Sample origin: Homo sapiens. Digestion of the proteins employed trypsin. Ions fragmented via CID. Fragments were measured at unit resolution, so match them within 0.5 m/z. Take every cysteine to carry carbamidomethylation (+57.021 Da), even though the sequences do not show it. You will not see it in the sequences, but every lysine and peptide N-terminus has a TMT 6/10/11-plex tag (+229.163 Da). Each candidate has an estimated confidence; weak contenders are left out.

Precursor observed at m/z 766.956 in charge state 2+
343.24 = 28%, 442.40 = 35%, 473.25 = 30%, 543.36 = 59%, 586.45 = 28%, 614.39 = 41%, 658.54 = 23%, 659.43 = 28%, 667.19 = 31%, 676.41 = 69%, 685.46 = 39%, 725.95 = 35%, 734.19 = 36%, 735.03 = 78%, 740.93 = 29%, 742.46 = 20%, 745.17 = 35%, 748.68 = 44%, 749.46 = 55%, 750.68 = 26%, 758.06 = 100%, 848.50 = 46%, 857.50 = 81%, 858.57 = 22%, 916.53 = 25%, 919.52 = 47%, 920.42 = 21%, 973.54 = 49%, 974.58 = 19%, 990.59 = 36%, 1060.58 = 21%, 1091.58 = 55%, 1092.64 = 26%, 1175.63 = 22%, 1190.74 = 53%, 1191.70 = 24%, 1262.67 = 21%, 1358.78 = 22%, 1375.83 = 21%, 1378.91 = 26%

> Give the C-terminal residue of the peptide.
Residue: lysine (K).

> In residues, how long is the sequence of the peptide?
Its length is 11 residues.

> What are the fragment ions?
- 676.41: y4
- 848.50: y6
- 919.52: y7
- 990.59: y8
- 1091.58: y9
- 1190.74: y10
- 343.24: b1
- 442.40: b2
- 543.36: b3
- 614.39: b4
- 685.46: b5
- 742.46: b6
- 857.50: b7
- 659.43: y4-17
- 586.45: a4
- 758.06: p-18^2+
- 858.57: b7 isotope
- 920.42: y7 isotope
- 1092.64: y9 isotope
- 1191.70: y10 isotope

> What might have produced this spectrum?
LVTAAGDQTAK (high, 99%)